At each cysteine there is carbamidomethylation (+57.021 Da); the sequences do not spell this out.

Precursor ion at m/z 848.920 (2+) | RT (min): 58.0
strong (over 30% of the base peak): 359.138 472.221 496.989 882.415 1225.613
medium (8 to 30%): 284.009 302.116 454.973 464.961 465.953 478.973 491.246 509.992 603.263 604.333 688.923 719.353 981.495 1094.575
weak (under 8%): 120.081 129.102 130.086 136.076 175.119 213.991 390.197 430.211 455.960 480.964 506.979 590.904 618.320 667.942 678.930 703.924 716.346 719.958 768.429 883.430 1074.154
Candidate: [Acetyl]-GAMGIMLVYDITNEK - 0.99
Calculated mass: 1695.8212 Da; Intensity explained: 62%; Bonds covered: 10 of 14; Precursor neutral mass: 1695.825 Da; Stretches of unproven order: G1-M3, N13-K15
Interpreted peaks: 390.197 = y3 +NEK; 491.246 = y4 +T; 604.333 = y5 +I; 719.353 = y6 +D; 882.415 = y7 +Y; 981.495 = y8 +V; 1094.575 = y9 +L; 1225.613 = y10 +M; 302.116 = b3 +[Acetyl]-GAM; 359.138 = b4 +G; 472.221 = b5 +I; 603.263 = b6 +M; 716.346 = b7 +L; 129.102 = y1-H2O; 130.086 = y1-NH3; 136.076 = Imm-Y

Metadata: Species sampled: Homo sapiens. The digestion used trypsin. The technique used to fragment the peptides was HCD.